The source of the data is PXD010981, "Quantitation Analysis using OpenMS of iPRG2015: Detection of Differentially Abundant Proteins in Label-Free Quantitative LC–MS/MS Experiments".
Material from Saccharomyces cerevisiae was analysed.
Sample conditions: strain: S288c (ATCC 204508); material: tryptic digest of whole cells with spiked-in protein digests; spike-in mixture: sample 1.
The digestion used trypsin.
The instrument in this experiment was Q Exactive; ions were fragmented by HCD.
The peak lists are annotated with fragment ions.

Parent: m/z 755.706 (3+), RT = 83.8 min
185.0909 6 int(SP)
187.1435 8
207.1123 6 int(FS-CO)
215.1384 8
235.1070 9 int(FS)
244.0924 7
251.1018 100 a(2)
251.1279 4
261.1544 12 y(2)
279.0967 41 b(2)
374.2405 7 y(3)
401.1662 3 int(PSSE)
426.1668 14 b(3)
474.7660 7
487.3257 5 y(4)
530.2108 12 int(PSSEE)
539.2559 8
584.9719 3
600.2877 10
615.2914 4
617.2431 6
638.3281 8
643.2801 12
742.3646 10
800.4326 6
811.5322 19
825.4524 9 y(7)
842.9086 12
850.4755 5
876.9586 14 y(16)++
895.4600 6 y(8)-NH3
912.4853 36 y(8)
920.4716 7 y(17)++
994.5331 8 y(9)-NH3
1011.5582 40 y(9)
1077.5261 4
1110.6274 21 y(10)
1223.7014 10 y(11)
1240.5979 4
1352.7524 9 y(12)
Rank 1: DYFSPSSEELVVSSNHLLNK
Reliability: 0.99
Could also be: -
Chemical formula: C100H153N25O35 | Bonds covered: 12 of 19 | Source protein: Dolichyl-diphosphooligosaccharide--protein glycosyltransferase subunit WBP1 (WBP1, P33767) | Species: Saccharomyces cerevisiae